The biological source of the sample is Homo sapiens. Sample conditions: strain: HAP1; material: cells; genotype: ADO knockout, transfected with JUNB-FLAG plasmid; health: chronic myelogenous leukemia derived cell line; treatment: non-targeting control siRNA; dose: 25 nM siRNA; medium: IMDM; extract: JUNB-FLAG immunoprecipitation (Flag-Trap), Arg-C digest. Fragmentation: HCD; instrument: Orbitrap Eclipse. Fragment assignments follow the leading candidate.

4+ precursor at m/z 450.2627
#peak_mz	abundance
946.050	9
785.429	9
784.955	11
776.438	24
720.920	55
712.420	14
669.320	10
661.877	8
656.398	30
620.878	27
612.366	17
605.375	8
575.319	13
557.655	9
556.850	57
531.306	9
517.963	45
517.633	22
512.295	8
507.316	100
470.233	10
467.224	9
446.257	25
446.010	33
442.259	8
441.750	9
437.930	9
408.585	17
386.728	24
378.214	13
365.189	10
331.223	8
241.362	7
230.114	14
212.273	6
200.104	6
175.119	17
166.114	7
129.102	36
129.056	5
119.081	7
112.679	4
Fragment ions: 507.316 [y8^2], 556.850 [y9^2], 720.920 [y12^2], 446.010 [parent-17^4], 656.398 [y11^2], 620.878 [y10^2], 446.257 [parent-17^4 isotope], 386.728 [y6^2], 776.438 [y13-17^2], 612.366 [y10-17^2], 175.119 [y1], 230.114 [int. TQ], 378.214 [y6-17^2], 784.955 [y13^2], 470.233 [b4-17], 669.320 [b6-17], 437.930 [y11^3], 531.306 [y4], 785.429 [b7], 442.259 [y3-18], 331.223 [y2], 166.114 [y2^2], 200.104 [int. AQ]
Match: KTQEAQVLKQLAERR
How sure: 99%
Next best: none close
Mods: none; Backbone bonds with an ion: 10 of 14; Neutral mass: 1797.022 Da; Residues whose order the peaks leave open: K1-T2, L8-K9, Q10-L11, A12-E13